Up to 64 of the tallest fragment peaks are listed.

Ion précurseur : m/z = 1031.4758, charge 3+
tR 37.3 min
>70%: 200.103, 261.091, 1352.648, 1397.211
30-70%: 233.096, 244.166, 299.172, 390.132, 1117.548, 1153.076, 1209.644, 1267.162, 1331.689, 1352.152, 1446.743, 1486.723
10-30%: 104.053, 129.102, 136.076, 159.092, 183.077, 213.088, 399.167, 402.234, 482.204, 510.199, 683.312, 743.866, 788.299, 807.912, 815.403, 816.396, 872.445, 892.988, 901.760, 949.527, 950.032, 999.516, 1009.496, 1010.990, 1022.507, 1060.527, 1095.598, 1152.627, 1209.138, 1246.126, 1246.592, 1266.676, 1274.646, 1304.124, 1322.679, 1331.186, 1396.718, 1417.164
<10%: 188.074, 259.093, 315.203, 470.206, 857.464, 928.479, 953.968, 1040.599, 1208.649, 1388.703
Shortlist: {"MEEPDWANVNYEKPDFQAISYYSAPK": "99%"}
PTMs: none
Calculated mass: 3091.3910 Da
Mass error: +4.7 ppm
Intensity explained: 51%
Protein match: FeS assembly protein SufB (Celly_1513, F0R9K5)
Protein positions: 66-91
Residues whose order the peaks leave open: M1-E2, P4-W6, P14-D15, F16-Q17, S20-Y22, P25-K26
Interpreted peaks: 104.053 imm(M), 129.102 y1-H2O, 136.076 imm(Y), 159.092 imm(W), 233.096 a2, 244.166 y2, 261.091 b2, 315.203 y3, 390.132 b3, 399.167 internal PDW, 402.234 y4, 470.206 internal PDWA, 743.866 y13++, 788.299 b6, 807.912 y14++, 815.403 y7, 872.445 y15++, 901.760 y23+++, 928.479 y8, 953.968 y16++, 999.516 y9, 1010.990 y17++, 1060.527 y18++, 1117.548 y19++, 1153.076 y20++, 1274.646 y11, 1352.152 y23++, 1352.648 y23++ iso1, 1486.723 y13

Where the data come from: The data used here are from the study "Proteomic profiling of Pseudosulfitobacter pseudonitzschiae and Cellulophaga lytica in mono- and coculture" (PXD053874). Species in the dataset: Cellulophaga lytica and Pseudosulfitobacter pseudonitzschiae. Sample details: material: cells from agar colonies; medium: RMAR agar (1.2% agar). The protease here was trypsin. Fragmentation by HCD; spectra measured on Orbitrap Exploris 480.